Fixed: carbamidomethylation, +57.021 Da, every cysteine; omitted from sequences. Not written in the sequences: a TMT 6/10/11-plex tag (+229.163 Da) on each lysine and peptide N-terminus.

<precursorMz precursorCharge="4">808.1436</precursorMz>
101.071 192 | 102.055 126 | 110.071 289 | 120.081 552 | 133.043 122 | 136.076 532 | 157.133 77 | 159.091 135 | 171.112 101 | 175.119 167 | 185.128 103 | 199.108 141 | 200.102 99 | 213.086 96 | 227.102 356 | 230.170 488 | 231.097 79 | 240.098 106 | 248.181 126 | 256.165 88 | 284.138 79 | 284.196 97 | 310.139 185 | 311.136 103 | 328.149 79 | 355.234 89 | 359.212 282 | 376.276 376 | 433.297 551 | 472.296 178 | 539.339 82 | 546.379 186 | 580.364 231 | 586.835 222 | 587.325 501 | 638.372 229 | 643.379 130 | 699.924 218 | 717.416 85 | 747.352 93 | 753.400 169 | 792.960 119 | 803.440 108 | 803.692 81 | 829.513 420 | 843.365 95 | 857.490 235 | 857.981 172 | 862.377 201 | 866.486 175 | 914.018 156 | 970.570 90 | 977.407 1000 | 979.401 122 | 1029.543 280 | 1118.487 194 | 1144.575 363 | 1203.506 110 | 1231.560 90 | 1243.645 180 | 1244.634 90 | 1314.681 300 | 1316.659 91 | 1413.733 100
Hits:
1. ELDCDDPETEQAALVAVDYIN[+0.9840]NHVLR (98%)
Modifications: deamidation on N21 | Molecular formula: C135[13C]4H218N35[15N]O50S | Calculated monoisotopic mass: 3228.5448 Da | Precursor mass error: +0.2 ppm | Share of listed intensity explained: 51% | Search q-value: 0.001 | Protein match: Alpha-2-HS-glycoprotein (AHSG, A0A8C0P2U0) | Protein positions: 29-54 | Stretches of unproven order: P7-E8, T9-L14, N22-L25
Identified fragments: 175.119 (y1) | 638.372 (y5) | 753.400 (y6) | 866.486 (y7) | 1029.543 (y8) | 1144.575 (y9) | 1243.645 (y10) | 1314.681 (y11) | 1413.733 (y12) | 359.212 (b1) | 472.296 (b2) | 587.325 (b3) | 747.352 (b4) | 862.377 (b5) | 977.407 (b6) | 1203.506 (b8) | 256.165 (AAL internal) | 284.196 (ALV internal) | 310.139 (PET-H2O internal) | 328.149 (PET internal) | 355.234 (AALV internal) | 101.071 (immonium Q) | 102.055 (immonium E) | 110.071 (immonium H) | 133.043 (immonium C(cam)) | 136.076 (immonium Y) | 230.170 (whole tag)

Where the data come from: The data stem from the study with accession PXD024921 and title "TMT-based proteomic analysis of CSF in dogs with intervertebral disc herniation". Sample from Canis lupus familiaris. Sample conditions: material: cerebrospinal fluid; multiplexed groups: intervertebral disc herniation and healthy control, with pooled internal standard. Protease for the digest: trypsin. MS/MS acquired on Q Exactive Plus.